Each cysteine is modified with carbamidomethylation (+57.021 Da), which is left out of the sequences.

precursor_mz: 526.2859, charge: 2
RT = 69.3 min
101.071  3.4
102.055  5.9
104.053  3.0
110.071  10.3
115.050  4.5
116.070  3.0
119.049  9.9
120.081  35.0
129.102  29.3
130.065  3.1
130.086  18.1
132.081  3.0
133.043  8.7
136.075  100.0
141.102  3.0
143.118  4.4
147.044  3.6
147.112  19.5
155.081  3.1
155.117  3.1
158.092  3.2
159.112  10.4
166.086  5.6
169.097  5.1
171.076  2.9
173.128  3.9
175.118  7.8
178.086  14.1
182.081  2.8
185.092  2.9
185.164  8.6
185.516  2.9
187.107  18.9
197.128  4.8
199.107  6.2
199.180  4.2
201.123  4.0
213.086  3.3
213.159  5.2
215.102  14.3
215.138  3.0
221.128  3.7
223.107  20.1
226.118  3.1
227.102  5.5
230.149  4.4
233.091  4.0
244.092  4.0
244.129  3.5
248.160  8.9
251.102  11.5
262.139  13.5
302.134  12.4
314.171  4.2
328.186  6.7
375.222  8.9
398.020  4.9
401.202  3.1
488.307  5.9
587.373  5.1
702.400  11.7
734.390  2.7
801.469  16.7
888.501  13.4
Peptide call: YSVDVLLDK (99%)
Modifications: none
Elemental formula: C48H78N10O16
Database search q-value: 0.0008
Protein match: 60S ribosomal protein L27 (Bma-rpl-27, A0A0J9Y3Y9)
Taxon: Brugia malayi
Observed mass: 1050.557 Da
Peaks accounted for: y1-H2O 129.102 | y1-NH3 130.086 | immonium Y 136.075 | y1 147.112 | SV-CO internal 159.112 | SV-H2O internal 169.097 | VL-CO internal 185.164 | SV internal 187.107 | VL internal 213.159 | VD internal 215.102 | a2 223.107 | b2-H2O 233.091 | y2-H2O 244.129 | b2 251.102 | y2 262.139 | SVD internal 302.134 | VDV internal 314.171 | DVL internal 328.186 | y3 375.222 | SVDV internal 401.202 | y4 488.307 | y5 587.373 | y6 702.400 | y7 801.469 | y8 888.501

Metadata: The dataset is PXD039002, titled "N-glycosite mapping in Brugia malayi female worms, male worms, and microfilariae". Sample species: Brugia malayi. The sample: material: microfilariae; time: microfilariae; treatment: PNGase F deglycosylation in 18O water; extract: total tryptic peptides (no enrichment). Cleavage enzyme: trypsin. The instrument was Q Exactive, and the fragmentation method was HCD.